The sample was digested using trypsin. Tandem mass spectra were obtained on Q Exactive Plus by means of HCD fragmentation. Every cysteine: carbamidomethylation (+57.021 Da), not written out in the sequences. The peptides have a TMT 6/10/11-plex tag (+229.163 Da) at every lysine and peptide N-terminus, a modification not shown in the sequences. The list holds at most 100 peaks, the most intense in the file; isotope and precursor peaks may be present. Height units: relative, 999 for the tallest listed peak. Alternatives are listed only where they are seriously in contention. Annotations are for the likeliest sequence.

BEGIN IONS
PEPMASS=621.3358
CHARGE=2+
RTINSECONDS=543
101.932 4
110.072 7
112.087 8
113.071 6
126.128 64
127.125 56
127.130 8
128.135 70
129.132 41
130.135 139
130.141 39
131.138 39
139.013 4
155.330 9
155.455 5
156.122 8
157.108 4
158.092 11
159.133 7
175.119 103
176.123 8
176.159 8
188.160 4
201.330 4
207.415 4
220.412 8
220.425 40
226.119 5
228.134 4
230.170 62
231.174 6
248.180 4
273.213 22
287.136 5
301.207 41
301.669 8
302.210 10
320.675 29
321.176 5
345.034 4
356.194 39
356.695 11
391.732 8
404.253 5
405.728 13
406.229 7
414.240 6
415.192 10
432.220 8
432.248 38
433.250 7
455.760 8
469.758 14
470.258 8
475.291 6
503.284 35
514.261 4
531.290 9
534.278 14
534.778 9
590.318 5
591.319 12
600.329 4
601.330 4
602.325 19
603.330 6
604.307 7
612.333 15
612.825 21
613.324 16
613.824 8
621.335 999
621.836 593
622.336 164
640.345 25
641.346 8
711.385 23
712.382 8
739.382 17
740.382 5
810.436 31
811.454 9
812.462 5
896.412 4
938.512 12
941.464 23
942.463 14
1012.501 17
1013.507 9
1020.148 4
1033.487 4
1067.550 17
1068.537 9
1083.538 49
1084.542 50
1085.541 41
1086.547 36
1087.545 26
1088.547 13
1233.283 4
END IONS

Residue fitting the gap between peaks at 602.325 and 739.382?
Gap 137.057: histidine (H), residue mass 137.059.

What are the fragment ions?
m/z 175.119: y1 +R
m/z 432.220: y3 +QE
m/z 531.290: y4 +V
m/z 602.325: y5 +A
m/z 301.669: y5²⁺
m/z 739.382: y6 +H
m/z 941.464: y8 +MA
m/z 301.207: b1 +A
m/z 432.248: b2 +M
m/z 503.284: b3 +A
m/z 640.345: b4 +H
m/z 320.675: b4²⁺
m/z 711.385: b5 +A
m/z 356.194: b5²⁺
m/z 405.728: b6²⁺ +V
m/z 938.512: b7 +Q
m/z 469.758: b7²⁺
m/z 1067.550: b8 +E
m/z 534.278: b8²⁺
m/z 157.108: y1-H2O
m/z 158.092: y1-NH3
m/z 287.136: y2-NH3
m/z 415.192: y3-NH3
m/z 514.261: y4-NH3
m/z 414.240: b2-H2O
m/z 273.213: a1
m/z 404.253: a2
m/z 475.291: a3
m/z 612.333: p-H2O²⁺
m/z 612.825: p-NH3²⁺
m/z 621.335: p²⁺
m/z 228.134: int. VQ
m/z 110.072: H immonium
m/z 112.087: R-NH3 immonium
m/z 230.170: intact tag
m/z 126.128: reporter ion
m/z 127.125: reporter ion
m/z 127.130: reporter ion
m/z 128.135: reporter ion
m/z 129.132: reporter ion
m/z 130.135: reporter ion
m/z 130.141: reporter ion
m/z 131.138: reporter ion
m/z 176.123: y1 M+1
m/z 231.174: intact tag M+1
m/z 302.210: b1 M+1
m/z 321.176: b4²⁺ M+1
m/z 356.695: b5²⁺ M+1
m/z 406.229: b6²⁺ M+1
m/z 433.250: b2 M+1
m/z 470.258: b7²⁺ M+1
m/z 534.778: b8²⁺ M+1
m/z 603.330: y5 M+1
m/z 613.324: p-NH3²⁺ M+1
m/z 613.824: p-NH3²⁺ M+2
m/z 621.836: p²⁺ M+1
m/z 622.336: p²⁺ M+2
m/z 641.346: b4 M+1
m/z 712.382: b5 M+1
m/z 740.382: y6 M+1
m/z 942.463: y8 M+1

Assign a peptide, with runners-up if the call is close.
- AMAHAVQER (near certain, 99%)